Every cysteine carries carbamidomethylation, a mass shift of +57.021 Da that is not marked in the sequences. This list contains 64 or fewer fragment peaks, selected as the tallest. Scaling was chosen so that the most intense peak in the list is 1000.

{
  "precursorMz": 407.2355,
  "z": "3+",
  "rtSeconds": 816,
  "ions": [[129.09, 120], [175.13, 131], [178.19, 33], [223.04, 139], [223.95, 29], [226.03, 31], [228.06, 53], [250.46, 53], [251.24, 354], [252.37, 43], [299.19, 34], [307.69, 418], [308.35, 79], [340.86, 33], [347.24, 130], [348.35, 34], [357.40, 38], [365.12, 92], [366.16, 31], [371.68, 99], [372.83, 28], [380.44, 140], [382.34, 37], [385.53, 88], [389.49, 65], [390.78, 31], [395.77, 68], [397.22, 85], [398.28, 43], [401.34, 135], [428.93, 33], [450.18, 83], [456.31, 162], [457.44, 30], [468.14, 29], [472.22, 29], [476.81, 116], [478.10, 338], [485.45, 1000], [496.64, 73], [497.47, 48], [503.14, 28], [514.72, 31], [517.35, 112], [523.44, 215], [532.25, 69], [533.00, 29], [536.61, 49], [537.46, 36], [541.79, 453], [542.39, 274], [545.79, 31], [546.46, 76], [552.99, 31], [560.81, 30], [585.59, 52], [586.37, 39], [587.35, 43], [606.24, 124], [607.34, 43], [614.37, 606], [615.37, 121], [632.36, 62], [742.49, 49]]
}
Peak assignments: 175.13 y(1) | 223.04 a(2) | 251.24 b(2) | 307.69 y(5)^2 | 347.24 b(3)-H2O | 365.12 b(3) | 366.16 b(3) isotope | 371.68 y(6)^2 | 401.34 parent-H2O^3 | 478.10 b(4) | 485.45 y(8)^2 | 517.35 y(4) | 523.44 b(9)^2 | 541.79 y(9)^2 | 606.24 b(5) | 607.34 b(5) isotope | 614.37 y(5) | 615.37 y(5) isotope | 742.49 y(6)
Top hit: HLNIKPQVDR
Certainty: very strong, 99%
Alternatives: none close
Chemical formula: C53H90N18O15
Theoretical neutral mass: 1218.6833 Da
Mass error: +1.1 ppm
Bond coverage: 7 of 9
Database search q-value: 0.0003
Measured neutral mass: 1218.685 Da
Stretches of unproven order: Q7-D9

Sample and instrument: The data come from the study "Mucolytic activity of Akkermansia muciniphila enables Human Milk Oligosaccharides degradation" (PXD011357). Organism of origin: Akkermansia muciniphila ATCC BAA-835. Recorded for this sample: strain: Muc T (ATCC BAA-835); material: cells; genotype: wild type; medium: basal medium with 0.5% purified mucin; time: 15 h. Protein digestion was performed with trypsin. The peptide ions were fragmented by CID; the mass spectrometer was LTQ Orbitrap. Low-resolution MS/MS; allow 0.5 m/z on fragment masses.